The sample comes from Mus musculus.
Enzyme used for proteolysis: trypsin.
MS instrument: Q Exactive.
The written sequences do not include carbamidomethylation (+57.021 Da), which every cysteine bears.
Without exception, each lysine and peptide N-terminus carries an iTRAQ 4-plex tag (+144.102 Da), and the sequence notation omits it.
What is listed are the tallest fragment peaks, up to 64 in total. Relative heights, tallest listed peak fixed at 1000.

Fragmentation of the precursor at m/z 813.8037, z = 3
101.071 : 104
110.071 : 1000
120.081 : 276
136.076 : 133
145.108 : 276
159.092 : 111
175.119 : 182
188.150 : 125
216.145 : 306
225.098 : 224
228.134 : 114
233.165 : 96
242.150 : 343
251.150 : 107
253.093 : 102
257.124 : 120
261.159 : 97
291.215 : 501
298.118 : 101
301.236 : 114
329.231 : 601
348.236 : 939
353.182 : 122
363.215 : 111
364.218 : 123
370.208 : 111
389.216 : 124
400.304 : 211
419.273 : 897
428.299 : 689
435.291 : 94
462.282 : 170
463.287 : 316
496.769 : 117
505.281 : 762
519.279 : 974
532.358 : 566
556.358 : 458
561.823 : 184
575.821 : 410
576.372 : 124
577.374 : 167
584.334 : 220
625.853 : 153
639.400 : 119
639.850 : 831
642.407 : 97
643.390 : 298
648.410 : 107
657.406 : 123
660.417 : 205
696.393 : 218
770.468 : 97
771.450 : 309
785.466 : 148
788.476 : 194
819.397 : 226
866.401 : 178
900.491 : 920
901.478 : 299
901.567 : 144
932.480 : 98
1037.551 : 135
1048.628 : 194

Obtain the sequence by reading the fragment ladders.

The precursor at m/z 813.8037, charge 3+, has a neutral mass of 2438.389 Da.

In the y series, reading runs from the C-terminus and begins at water plus a proton (19.018):
y1 291.215: +272.197 = K(+144.10)
y2 348.236: +57.021 = G
y3 419.273: +71.037 = A
y4 532.358: +113.085 = L/I
y5 660.417: +128.059 = Q
y6 788.476: +128.059 = Q
y7 901.567: +113.091 = L/I
y8 1048.628: +147.061 = F
Remaining mass between the last y ion and MH+: 1390.77 = a stretch that the mass alone does not identify

b series, reading in from the N-terminus, initial value a proton (1.007):
b1 216.145: +215.138 = A with the terminal +144.10
b2 329.231: +113.086 = L/I
b3 428.299: +99.068 = V
b4 556.358: +128.059 = Q
b5 657.406: +101.048 = T
b6 785.466: +128.060 = Q
b7 900.491: +115.025 = D
b8 1037.551: +137.060 = H

Across the two ladders, b 1037.551 to the complement of y 1048.628: 354.22 = a stretch that the mass alone does not identify

Reading, N- to C-terminus: ALVQTQDH<gap 354.22>FLQQLAGK (unresolved stretches are given as masses). Each L may be isoleucine.

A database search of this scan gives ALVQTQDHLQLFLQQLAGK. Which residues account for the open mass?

The gap of 354.22 is LQL, calculated 354.227.
Whole peptide: calculated 2438.389 Da, measured 2438.389.

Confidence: 99%
Matched peaks: {"101.071": "immonium Q", "110.071": "immonium H", "120.081": "immonium F", "145.108": "whole tag", "188.150": "a(1)+", "216.145": "b(1)+", "225.098": "DH-CO internal", "228.134": "VQ internal", "233.165": "LF-CO internal", "242.150": "LQ internal", "251.150": "HL internal", "253.093": "DH internal", "257.124": "QQ internal", "261.159": "LF internal", "291.215": "y(1)+", "301.236": "a(2)+", "329.231": "b(2)+", "348.236": "y(2)+", "370.208": "LQQ internal", "389.216": "QLF internal", "400.304": "a(3)+", "419.273": "y(3)+", "428.299": "b(3)+", "519.279": "b(8)++", "532.358": "y(4)+", "556.358": "b(4)+", "575.821": "b(9)++", "639.400": "b(5)-H2O+", "639.850": "b(10)++", "643.390": "y(5)-NH3+", "657.406": "b(5)+", "660.417": "y(5)+", "696.393": "b(11)++", "770.468": "y(12)++", "771.450": "y(6)-NH3+", "785.466": "b(6)+", "788.476": "y(6)+", "900.491": "b(7)+", "901.567": "y(7)+", "1037.551": "b(8)+", "1048.628": "y(8)+"}